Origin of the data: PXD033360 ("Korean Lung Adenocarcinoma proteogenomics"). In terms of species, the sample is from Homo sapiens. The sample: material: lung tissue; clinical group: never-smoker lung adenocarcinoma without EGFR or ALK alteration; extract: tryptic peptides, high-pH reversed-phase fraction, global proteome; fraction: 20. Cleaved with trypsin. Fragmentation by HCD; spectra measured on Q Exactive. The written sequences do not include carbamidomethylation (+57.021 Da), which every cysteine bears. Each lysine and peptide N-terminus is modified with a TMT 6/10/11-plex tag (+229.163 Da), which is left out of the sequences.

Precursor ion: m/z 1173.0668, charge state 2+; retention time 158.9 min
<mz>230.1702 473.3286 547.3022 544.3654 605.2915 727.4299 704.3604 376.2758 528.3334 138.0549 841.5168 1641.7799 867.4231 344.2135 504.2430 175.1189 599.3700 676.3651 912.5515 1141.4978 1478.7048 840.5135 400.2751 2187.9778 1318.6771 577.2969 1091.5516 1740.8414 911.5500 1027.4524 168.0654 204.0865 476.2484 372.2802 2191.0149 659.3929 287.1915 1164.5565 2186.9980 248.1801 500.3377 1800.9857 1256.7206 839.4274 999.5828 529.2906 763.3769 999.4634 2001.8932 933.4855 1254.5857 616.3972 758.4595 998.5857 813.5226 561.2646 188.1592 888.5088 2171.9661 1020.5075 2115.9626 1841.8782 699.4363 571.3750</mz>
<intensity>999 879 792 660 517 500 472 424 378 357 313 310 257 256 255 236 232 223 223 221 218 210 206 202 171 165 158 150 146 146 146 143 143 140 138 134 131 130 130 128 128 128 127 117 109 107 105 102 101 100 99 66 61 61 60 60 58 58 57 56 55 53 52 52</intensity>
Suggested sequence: NCTVYCGGIASGLTDQLMR, probability 0.99
Monoisotopic mass: 2344.1177 Da; Error: +0.6 ppm; Protein: Nucleolysin TIAR (TIAL1, Q01085); Residues: 204-222
Assigned peaks: 175.1189: y1+, 547.3022: y4+, 763.3769: y6+, 933.4855: y8+, 1020.5075: y9+, 1091.5516: y10+, 1318.6771: y13+, 1478.7048: y14+, 1641.7799: y15+, 1740.8414: y16+, 1841.8782: y17+, 344.2135: b1+, 504.2430: b2+, 605.2915: b3+, 704.3604: b4+, 867.4231: b5+, 1027.4524: b6+, 1141.4978: b8+, 1254.5857: b9+, 529.2906: y4-H2O+, 476.2484: a2+, 577.2969: a3+, 676.3651: a4+, 839.4274: a5+, 999.4634: a6+, 1164.5565: parent-NH3++, 230.1702: cleaved tag